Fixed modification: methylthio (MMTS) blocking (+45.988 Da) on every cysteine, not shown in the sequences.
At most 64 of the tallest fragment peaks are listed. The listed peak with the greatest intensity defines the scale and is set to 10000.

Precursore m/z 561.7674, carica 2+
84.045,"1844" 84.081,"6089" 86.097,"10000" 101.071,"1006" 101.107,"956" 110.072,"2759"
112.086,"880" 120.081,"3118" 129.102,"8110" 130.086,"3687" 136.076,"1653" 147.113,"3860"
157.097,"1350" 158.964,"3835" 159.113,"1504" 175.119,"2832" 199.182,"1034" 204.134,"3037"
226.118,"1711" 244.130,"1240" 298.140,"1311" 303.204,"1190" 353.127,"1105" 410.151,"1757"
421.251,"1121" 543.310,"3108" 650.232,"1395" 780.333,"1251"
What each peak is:
mz,ion
84.045,imm. E-H2O
84.081,imm. K-NH3
86.097,imm. L/I
101.071,imm. Q
101.107,imm. K
129.102,a2
130.086,y1-NH3
147.113,y1
157.097,b2
204.134,y2
226.118,b3-H2O
244.130,b3
353.127,y3
410.151,y4
650.232,y6-NH3
780.333,y7
Possible sequences:
1) VGSVLQEGCGK 99%
Mass error: -0.6 ppm | Share of listed intensity explained: 67% | Bonds covered: 7 of 10 | Taxon: Homo sapiens | Neutral mass: 1121.520 Da | Residues the ladder does not order: V1-G2, L5-E7

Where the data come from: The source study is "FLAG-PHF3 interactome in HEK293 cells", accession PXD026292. Material from Homo sapiens was analysed. Conditions of this sample: strain: HEK293T; material: cells (anti-FLAG immunoprecipitate); treatment: empty vector control; time: 48 h after transfection; extract: glycine eluate, trypsin digest. Proteins were proteolysed with trypsin. How were the spectra acquired? On Q Exactive, using HCD.